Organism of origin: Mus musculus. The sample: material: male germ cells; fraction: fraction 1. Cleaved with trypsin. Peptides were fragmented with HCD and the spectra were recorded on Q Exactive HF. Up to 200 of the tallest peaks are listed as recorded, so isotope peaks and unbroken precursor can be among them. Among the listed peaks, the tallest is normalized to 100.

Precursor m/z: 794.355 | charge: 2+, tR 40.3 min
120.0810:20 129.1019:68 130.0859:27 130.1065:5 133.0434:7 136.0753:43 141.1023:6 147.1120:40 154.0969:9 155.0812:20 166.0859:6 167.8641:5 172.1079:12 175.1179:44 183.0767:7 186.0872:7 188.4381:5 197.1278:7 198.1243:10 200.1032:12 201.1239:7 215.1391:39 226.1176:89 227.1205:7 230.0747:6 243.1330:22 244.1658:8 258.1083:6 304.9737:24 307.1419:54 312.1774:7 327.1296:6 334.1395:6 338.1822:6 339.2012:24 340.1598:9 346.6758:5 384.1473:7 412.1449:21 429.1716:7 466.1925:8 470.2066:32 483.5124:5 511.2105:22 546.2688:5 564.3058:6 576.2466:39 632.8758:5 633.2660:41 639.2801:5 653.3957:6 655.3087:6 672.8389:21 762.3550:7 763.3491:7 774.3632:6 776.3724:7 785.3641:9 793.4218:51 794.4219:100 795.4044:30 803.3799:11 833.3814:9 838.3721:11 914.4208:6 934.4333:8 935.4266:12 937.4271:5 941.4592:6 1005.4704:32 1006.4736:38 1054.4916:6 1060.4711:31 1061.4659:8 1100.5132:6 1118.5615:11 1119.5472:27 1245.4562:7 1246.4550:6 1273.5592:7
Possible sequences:
  QADNVEQAVYYC(cam)K - 99%
Protein match: Activity-dependent neuroprotector homeobox protein (Adnp, Q9Z103)
Residues: 156-168
Order not fixed by the main ion series: Q1-A2, D3-N4, E6-Q7, A8-V9
Annotation: 129.1019 [y1-18]; 307.1419 [y2]; 136.0753 [imm. Y]; 633.2660 [y4]; 147.1120 [y1]; 470.2066 [y3]; 1060.4711 [y8]; 130.0859 [y1-17]; 511.2105 [b5-17]; 412.1449 [b4-17]; 172.1079 [a2]; 200.1032 [b2]; 838.3721 [b8-18]; 803.3799 [y6]; 1061.4659 [y8 iso1]; 133.0434 [imm. C(cam)]; 183.0767 [b2-17]; 429.1716 [b4]; 937.4271 [b9-18]; 130.1065 [y1-18 iso1]